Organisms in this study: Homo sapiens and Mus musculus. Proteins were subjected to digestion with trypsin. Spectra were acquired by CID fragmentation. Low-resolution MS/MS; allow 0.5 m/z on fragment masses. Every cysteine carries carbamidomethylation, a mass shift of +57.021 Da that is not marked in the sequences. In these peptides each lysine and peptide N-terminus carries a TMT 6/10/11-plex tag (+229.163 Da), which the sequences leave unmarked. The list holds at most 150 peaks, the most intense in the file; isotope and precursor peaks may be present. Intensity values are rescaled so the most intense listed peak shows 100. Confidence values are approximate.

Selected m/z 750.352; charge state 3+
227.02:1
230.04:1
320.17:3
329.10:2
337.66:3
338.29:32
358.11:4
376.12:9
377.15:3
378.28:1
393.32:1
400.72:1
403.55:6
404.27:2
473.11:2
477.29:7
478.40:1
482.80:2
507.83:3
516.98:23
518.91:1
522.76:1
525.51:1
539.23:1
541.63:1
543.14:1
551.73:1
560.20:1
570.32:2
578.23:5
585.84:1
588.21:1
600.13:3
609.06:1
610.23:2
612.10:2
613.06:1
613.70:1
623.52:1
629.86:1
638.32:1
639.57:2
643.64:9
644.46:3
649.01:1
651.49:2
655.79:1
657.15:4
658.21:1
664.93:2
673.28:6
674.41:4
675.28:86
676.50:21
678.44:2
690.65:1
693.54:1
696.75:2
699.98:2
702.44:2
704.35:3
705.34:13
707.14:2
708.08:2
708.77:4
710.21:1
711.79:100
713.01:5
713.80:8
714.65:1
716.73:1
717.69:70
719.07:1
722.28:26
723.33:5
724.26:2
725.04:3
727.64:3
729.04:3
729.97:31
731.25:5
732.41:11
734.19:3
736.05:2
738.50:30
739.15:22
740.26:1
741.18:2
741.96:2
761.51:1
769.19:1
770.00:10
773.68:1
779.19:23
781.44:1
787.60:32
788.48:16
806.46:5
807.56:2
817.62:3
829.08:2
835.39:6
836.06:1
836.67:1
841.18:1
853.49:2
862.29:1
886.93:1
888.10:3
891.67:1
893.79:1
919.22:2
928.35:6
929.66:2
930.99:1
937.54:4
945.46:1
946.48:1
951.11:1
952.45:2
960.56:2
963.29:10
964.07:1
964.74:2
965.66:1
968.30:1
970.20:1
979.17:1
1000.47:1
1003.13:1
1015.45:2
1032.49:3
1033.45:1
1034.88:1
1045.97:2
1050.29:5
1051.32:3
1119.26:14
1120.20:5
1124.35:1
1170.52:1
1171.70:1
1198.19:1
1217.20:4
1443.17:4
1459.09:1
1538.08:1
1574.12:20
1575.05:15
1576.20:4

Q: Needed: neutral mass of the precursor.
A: The expression (m/z − 1.00728) × 3 evaluates to 2248.034 Da.

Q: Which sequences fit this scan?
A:
1) SENSSTQSS(ph)PEMPTTK, 0.98

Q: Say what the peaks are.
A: {"376.12": "y1", "477.29": "y2", "578.23": "y3", "675.28": "y4", "338.29": "y4^2+", "806.46": "y5", "1032.49": "y7", "643.64": "y9^2+", "734.19": "b5", "835.39": "b6", "963.29": "b7", "1050.29": "b8", "722.28": "b11^2+", "358.11": "y1-H2O", "1015.45": "y7-NH3", "673.28": "b11-H3PO4^2+", "738.50": "b12-H3PO4^2+", "928.35": "b15-H2O^2+", "516.98": "y7^2+ or b8-H2O^2+", "779.19": "b12-H2O^2+ or b12-NH3^2+", "787.60": "b12^2+ or b13-H3PO4^2+", "717.69": "prec-H3PO4^3+", "377.15": "y1 iso1", "478.40": "y2 iso1", "807.56": "y5 iso1", "1033.45": "y7 iso1", "1051.32": "b8 iso1"}